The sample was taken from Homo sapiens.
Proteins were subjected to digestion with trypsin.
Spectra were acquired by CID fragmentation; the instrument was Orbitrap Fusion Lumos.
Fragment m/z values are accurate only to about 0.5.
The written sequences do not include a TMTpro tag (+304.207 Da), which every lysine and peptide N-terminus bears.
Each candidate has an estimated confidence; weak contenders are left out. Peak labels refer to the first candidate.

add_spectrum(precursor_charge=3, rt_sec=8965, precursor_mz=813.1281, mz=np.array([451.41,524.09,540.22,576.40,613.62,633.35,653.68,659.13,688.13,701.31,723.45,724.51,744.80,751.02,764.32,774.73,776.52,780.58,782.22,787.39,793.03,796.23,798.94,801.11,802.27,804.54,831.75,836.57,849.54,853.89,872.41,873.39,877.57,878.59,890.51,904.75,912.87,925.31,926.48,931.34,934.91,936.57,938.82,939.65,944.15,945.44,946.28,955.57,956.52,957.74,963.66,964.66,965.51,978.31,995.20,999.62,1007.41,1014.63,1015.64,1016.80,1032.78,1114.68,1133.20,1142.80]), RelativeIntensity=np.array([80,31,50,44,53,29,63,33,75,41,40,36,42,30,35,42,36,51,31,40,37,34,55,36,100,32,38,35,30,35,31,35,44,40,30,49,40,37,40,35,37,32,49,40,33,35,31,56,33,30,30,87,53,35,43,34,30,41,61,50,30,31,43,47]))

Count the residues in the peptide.
A total of 18 residues.

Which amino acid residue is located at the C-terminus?
Arginine, written R.

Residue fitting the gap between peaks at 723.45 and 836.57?
Peak-to-peak difference 113.12; matches leucine or isoleucine (L/I), residue mass 113.08.

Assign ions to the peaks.
776.52 y6, 877.57 y7, 1014.63 y8, 744.80 y12^2+, 576.40 b3, 723.45 b4, 836.57 b5, 831.75 b12^2+, 945.44 b14^2+

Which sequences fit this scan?
#1 TVAFLNQFVVHTVQFLNR (confidence 98%)

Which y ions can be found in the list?
y6, y7, y8 and y12.

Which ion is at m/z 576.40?
The ion at m/z 576.40 is b3, corresponding to the first 3 residues (TVA), charge 1+.

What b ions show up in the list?
b3, b4, b5, b12 and b14.

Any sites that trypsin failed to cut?
No, none.